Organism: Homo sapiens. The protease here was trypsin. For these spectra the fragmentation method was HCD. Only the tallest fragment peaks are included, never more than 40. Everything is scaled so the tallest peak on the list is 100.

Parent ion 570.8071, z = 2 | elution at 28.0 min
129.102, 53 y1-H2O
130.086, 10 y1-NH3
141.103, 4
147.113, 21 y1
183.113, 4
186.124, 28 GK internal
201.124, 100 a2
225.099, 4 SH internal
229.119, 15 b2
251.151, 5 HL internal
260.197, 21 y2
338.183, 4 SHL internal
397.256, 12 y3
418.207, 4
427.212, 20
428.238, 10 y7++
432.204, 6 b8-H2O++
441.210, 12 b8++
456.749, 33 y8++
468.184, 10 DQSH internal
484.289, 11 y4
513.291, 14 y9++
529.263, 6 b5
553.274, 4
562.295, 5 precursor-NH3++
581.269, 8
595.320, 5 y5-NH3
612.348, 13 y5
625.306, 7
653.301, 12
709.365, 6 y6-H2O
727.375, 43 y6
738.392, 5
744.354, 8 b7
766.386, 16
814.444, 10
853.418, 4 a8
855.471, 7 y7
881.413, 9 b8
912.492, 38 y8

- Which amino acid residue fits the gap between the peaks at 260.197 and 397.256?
  The spacing comes out at 137.059. That corresponds to histidine (H), residue mass 137.059.

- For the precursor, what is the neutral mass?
  The value is 1139.600 Da, the product of (m/z − 1.00728) and 2.

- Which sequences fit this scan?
  DLGKDQSHLK
Posterior probability: 99%

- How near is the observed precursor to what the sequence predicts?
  +5.4 ppm, based on a calculated m/z of 570.8040.

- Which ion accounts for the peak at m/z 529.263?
  m/z 529.263 is due to b5, that is, the first 5 residues (DLGKD), charge 1+.